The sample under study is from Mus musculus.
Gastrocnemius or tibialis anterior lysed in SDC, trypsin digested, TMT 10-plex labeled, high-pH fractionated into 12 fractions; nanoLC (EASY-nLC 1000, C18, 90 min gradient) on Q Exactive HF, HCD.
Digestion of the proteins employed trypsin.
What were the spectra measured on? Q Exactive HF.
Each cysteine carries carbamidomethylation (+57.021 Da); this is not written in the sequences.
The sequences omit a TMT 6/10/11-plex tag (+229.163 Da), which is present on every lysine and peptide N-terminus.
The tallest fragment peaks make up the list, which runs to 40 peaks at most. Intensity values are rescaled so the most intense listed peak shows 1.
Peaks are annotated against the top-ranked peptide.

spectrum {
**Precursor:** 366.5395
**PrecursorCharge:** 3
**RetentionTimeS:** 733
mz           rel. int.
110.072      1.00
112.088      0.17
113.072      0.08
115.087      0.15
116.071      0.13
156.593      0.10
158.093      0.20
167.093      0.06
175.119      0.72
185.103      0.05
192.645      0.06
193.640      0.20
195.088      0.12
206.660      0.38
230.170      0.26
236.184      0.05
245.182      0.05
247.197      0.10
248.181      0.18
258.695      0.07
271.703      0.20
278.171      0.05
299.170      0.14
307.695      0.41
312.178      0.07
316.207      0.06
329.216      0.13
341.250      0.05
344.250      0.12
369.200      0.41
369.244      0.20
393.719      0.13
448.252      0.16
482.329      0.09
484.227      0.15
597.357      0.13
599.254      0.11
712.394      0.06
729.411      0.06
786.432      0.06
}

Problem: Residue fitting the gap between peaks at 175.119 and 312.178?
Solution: Taking the difference yields 137.059, in agreement with histidine (H), residue mass 137.059.

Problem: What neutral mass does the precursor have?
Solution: Neutral mass: 1096.597 Da; formula: (m/z − 1.00728) × 3.

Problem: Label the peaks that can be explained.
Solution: 175.119 y1 +R, 312.178 y2 +H, 156.593 y2²⁺, 369.200 y3 +G, 185.103 y3²⁺, 484.227 y4 +D, 599.254 y5 +D, 193.640 b1²⁺ +R, 307.695 b3²⁺ +ID, 729.411 b4 +D, 786.432 b5 +G, 393.719 b5²⁺, 158.093 y1-NH3, 482.329 b2-NH3, 597.357 b3-NH3, 167.093 internal GH-CO, 195.088 internal GH, 110.072 imm H, 112.088 imm R-NH3, 230.170 whole tag

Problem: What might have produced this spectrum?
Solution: RIDDGHR
Probability correct: 90%
Also possible: none